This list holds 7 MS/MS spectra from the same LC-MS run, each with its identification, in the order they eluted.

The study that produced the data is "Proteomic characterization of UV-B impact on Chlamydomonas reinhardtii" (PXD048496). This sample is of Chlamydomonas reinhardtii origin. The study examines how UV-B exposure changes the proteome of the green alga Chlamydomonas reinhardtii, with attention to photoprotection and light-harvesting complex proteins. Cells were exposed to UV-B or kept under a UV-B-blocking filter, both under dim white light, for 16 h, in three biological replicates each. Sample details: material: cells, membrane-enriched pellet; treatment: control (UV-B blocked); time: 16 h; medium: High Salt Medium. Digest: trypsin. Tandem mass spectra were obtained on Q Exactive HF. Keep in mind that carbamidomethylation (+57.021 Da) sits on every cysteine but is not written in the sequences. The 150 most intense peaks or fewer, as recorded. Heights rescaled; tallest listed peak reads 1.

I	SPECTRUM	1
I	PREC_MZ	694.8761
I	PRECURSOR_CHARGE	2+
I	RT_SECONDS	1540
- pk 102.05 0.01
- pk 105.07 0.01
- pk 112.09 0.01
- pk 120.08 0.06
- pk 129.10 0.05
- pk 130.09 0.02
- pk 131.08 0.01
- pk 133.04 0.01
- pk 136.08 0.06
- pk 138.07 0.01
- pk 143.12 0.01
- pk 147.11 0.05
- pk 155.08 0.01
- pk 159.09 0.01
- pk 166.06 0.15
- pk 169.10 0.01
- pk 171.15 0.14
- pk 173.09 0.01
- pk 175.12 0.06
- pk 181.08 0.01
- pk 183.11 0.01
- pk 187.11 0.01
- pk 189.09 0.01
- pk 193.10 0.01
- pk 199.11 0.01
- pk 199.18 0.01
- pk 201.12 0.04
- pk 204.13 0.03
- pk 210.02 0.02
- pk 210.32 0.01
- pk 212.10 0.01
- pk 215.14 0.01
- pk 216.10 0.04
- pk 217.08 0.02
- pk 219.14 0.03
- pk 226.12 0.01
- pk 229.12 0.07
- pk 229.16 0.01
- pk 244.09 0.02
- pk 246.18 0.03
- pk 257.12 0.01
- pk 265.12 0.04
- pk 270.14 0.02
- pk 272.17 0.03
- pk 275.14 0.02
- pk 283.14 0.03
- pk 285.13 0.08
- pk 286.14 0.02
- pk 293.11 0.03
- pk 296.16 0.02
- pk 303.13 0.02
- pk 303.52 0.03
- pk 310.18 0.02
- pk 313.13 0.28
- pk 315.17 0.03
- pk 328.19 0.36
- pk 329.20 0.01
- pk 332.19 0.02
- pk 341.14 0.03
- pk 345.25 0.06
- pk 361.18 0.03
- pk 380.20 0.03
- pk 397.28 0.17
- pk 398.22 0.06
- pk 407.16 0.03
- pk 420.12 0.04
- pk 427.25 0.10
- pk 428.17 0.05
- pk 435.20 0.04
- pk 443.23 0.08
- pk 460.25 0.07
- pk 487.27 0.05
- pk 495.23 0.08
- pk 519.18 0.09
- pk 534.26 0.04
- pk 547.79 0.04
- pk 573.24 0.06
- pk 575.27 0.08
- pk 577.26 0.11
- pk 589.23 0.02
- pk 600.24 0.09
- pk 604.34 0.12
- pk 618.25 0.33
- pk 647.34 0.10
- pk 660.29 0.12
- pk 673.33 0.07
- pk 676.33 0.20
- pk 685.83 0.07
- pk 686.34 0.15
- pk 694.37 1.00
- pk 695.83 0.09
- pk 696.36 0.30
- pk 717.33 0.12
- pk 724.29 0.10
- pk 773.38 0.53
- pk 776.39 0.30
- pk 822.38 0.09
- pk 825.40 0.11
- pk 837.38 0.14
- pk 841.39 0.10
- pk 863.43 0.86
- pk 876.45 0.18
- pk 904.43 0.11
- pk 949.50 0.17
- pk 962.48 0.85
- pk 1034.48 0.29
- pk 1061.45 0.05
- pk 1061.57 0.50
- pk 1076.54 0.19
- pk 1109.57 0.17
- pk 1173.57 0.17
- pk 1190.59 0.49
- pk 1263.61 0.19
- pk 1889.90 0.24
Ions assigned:
m/z 863.43: y8
m/z 962.48: y9
m/z 1061.57: y10
m/z 1190.59: y11
m/z 328.19: b3
m/z 776.39: y7
m/z 1173.57: y11-NH3
m/z 171.15: a2
m/z 604.34: y5
m/z 427.25: b4
m/z 345.25: y3
m/z 129.10: y1-H2O
m/z 147.11: y1
m/z 420.12: int. SGDC
m/z 246.18: y2
m/z 310.18: b3-H2O
m/z 130.09: y1-NH3
m/z 102.05: imm E
m/z 133.04: imm C(cam)
Leading candidate: VVEVVSGDCVVVK, 0.99

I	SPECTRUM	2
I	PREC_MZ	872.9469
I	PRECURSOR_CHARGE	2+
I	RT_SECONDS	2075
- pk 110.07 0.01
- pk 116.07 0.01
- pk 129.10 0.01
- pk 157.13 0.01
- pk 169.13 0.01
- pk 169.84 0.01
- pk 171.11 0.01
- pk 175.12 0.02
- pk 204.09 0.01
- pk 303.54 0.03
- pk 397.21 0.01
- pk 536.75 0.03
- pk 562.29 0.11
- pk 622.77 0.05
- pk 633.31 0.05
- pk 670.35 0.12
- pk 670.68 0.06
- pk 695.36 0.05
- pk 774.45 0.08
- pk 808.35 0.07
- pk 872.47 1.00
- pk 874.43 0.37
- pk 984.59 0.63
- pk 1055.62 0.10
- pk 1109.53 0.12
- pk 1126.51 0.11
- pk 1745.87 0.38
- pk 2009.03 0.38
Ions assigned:
m/z 984.59: y9
m/z 562.29: y5
m/z 1055.62: y10
m/z 774.45: y7
m/z 175.12: y1
m/z 157.13: a2
Leading candidate: ALENDM(+15.99)APILVTATNR, 0.90

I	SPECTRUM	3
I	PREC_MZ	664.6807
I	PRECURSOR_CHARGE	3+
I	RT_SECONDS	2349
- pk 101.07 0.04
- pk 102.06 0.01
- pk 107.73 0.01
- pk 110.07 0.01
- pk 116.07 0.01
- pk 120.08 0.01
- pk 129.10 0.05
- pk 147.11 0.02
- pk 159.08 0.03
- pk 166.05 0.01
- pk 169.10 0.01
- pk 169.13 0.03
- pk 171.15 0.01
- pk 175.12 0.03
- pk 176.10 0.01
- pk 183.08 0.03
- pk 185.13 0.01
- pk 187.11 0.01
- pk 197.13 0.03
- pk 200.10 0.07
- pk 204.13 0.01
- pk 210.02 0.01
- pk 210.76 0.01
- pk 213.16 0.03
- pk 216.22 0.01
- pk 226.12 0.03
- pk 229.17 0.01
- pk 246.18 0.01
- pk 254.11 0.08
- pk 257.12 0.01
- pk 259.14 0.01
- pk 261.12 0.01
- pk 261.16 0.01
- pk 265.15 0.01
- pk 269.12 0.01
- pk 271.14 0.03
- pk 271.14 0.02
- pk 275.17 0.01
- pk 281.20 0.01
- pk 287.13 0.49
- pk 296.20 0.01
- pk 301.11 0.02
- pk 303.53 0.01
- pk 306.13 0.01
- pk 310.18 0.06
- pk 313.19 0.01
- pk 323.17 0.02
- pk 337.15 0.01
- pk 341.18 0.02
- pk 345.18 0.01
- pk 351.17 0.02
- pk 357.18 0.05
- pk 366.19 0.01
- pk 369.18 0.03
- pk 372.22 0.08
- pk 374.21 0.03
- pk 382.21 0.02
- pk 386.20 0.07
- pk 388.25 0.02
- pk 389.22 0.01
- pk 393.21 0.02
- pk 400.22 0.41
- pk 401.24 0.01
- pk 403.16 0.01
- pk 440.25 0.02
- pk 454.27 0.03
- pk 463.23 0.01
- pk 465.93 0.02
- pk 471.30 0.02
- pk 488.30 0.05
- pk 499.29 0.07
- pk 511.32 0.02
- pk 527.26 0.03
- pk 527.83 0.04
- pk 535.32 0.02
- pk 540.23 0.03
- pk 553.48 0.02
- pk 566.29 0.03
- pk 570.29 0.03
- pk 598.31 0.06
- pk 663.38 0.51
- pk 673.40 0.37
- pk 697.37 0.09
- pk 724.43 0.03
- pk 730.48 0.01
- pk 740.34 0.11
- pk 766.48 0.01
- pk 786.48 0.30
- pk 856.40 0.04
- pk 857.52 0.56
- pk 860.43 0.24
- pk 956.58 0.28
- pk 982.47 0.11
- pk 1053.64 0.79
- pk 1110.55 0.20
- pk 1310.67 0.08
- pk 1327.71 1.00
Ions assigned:
m/z 740.34: y6
m/z 982.47: y8
m/z 254.11: b3-NH3
m/z 200.10: b2
m/z 310.18: y2
m/z 129.10: y1-H2O
m/z 101.07: imm Q
m/z 540.23: y4
m/z 271.14: b3
m/z 183.08: b2-NH3
m/z 566.29: b6-NH3
m/z 147.11: y1
m/z 102.06: imm E
Leading candidate: AQAVVNGEIKEISLDDYK, 0.90

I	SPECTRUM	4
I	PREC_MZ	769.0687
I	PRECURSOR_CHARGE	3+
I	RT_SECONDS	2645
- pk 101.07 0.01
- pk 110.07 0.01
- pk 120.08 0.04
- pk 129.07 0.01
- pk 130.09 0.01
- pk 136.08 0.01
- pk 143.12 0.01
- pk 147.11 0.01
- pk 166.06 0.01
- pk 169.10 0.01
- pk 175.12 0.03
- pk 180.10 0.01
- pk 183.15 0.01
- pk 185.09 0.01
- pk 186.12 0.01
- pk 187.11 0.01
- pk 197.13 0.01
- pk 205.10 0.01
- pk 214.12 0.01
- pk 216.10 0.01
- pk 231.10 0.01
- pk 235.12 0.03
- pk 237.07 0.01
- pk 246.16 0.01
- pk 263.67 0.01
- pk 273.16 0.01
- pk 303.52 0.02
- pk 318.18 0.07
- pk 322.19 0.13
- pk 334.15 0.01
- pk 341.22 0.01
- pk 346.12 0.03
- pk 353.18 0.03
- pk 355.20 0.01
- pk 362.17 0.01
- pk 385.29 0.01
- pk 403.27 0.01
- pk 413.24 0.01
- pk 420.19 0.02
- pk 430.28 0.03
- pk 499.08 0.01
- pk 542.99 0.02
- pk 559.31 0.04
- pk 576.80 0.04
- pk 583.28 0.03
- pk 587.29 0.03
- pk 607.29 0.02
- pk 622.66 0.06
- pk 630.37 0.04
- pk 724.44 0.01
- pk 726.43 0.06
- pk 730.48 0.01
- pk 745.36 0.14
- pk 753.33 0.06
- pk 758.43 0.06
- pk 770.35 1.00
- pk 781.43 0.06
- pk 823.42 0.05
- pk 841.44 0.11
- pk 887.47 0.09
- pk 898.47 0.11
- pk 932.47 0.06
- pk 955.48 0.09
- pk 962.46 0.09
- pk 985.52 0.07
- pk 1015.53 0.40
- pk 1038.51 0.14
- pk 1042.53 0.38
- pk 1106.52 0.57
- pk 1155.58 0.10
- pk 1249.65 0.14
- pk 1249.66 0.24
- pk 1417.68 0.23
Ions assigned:
m/z 1015.53: y8
m/z 1249.66: y10
m/z 745.36: b7
m/z 1038.51: b10-H2O
m/z 887.47: y7
m/z 955.48: b9
m/z 758.43: y6
m/z 576.80: y9^2
m/z 587.29: b5
m/z 175.12: y1
m/z 353.18: b3
m/z 413.24: int. TPIT
m/z 197.13: a2
m/z 110.07: imm H
m/z 101.07: imm Q
Leading candidate: (-17.03)-QLQPHGTPITPHQEVLELER, 0.90

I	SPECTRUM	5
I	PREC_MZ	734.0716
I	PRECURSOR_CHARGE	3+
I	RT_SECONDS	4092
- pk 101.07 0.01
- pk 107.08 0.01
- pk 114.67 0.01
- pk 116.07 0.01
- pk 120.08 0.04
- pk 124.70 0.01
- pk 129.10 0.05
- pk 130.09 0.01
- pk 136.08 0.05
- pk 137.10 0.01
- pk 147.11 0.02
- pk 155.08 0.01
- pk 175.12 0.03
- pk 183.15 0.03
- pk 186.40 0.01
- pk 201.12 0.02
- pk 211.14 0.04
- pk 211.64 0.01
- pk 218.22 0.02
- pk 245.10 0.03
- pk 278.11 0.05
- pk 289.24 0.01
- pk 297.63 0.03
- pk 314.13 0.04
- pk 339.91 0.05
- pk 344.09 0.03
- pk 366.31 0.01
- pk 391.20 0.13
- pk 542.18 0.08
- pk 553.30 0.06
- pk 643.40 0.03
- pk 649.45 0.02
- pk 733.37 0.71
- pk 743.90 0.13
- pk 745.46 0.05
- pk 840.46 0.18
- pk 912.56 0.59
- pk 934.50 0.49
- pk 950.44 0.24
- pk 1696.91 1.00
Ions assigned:
m/z 1696.91: y16
m/z 912.56: y9
m/z 743.90: y14^2
m/z 391.20: b3
m/z 136.08: imm Y
m/z 278.11: int. YN
m/z 211.14: int. LP
m/z 175.12: y1
m/z 183.15: int. LP-CO
m/z 201.12: int. LS
m/z 101.07: imm Q
Leading candidate: LYNLPLSDDEKGQAIAILAR, 0.90

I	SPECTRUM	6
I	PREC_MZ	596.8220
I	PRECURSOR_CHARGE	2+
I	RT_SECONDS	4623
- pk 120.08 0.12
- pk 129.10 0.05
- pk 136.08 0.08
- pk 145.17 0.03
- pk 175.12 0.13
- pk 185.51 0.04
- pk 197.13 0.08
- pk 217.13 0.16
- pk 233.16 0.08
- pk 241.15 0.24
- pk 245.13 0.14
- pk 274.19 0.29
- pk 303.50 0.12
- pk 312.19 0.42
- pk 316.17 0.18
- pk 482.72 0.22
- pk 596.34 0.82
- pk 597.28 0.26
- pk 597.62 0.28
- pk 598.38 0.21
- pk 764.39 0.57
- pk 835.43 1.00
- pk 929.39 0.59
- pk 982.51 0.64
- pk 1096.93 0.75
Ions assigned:
m/z 835.43: y7
m/z 982.51: y8
m/z 764.39: y6
m/z 274.19: y2
m/z 316.17: int. PFA
m/z 217.13: int. PF-CO
m/z 245.13: int. PF
m/z 175.12: y1
m/z 120.08: imm F
Leading candidate: IPFAFLDDVR, 0.99

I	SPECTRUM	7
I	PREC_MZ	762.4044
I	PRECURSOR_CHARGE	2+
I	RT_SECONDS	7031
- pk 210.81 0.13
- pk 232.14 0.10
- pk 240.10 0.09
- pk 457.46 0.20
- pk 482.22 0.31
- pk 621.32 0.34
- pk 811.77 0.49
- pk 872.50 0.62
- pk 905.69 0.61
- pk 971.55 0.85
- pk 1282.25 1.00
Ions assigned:
m/z 971.55: y9
m/z 482.22: b4
m/z 232.14: y2
m/z 240.10: b2
Leading candidate: (-17.03)-QQLEAVAEVLLDGR, 0.90